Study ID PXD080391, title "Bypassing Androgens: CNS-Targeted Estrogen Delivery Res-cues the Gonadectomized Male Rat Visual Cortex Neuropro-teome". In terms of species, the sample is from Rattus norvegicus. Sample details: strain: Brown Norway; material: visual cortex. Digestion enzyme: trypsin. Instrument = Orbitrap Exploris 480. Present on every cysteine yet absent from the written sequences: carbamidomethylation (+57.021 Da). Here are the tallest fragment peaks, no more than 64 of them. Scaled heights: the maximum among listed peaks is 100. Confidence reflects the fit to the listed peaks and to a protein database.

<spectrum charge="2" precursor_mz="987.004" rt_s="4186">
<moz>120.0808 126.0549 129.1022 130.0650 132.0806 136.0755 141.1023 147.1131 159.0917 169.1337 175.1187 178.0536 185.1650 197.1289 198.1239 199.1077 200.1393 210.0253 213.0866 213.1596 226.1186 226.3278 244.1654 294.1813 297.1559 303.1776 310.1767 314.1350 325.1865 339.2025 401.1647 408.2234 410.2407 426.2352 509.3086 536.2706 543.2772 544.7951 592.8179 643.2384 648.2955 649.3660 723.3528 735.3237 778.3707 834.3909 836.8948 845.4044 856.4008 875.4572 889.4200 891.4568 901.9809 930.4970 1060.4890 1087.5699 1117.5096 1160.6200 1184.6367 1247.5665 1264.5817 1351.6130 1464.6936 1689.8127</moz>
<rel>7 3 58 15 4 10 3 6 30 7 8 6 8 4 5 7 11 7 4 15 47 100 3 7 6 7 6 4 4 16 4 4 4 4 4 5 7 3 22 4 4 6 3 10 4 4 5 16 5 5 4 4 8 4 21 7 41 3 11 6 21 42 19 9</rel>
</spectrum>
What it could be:
1) VLAPQISFGPEVSSEEQR (confidence 99%)
Mods: none
Formula: C86H137N23O30
Matched intensity: 37%
Neutral mass: 1971.993 Da
Residues the ladder does not order: V1-L2, P4-Q5, P10-E11, S14-E16
Peak annotations: 120.0808 is immonium F, 175.1187 is y1, 185.1650 is a2, 213.1596 is b2, 297.1559 is internal APQ, 303.1776 is y2, 339.2025 is internal PQI, 410.2407 is internal LAPQ, 426.2352 is internal PQIS, 509.3086 is b5, 648.2955 is y5, 735.3237 is y6, 834.3909 is y7, 836.8948 is y15-17^2, 845.4044 is y15^2, 1060.4890 is y9, 1117.5096 is y10, 1264.5817 is y11, 1351.6130 is y12, 1464.6936 is y13, 1689.8127 is y15